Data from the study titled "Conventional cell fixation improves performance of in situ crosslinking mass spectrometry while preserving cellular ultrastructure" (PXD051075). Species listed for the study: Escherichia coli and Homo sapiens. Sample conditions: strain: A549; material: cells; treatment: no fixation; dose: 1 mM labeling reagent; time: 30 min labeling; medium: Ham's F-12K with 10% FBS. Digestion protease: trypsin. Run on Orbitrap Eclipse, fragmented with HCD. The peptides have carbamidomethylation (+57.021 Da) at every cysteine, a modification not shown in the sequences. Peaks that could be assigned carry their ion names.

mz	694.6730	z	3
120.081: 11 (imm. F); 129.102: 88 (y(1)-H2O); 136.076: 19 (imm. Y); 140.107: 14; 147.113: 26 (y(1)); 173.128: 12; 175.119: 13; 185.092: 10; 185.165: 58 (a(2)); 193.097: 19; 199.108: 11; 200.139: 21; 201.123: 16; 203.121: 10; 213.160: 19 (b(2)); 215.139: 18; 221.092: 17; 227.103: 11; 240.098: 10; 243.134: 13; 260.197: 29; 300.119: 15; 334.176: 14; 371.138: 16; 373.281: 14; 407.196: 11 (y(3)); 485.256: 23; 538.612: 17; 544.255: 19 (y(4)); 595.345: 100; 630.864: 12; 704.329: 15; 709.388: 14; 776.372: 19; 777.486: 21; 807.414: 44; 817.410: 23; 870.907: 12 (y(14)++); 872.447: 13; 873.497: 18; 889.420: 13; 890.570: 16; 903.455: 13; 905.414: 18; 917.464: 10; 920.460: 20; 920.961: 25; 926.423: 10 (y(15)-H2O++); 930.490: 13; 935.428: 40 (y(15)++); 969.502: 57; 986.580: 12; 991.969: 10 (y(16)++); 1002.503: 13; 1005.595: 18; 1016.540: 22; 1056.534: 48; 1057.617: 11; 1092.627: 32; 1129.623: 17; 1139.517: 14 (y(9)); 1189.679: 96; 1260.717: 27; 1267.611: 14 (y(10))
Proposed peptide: VIECDVVKDYAFVHMEK
Assignment confidence: confident, 99%
PTMs: only the fixed ones | Molecular formula: C93H144N22O28S2 | Monoisotopic mass: 2080.9962 Da | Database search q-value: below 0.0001 | Protein's organism: Homo sapiens | Order taken from the database: C4-V7, D9-V13, M15-E16
Likely interfering peptide: KAPSDLYQIILK (2+, m/z 694.91): b(2) 200.14, y(2) 260.20, y(3) 373.28, y(6) 777.49, y(7) 890.57, b(8) 903.46, y(8) 1005.60, b(9) 1016.54, y(9) 1092.63, b(10) 1129.62, y(10) 1189.68, y(11) 1260.72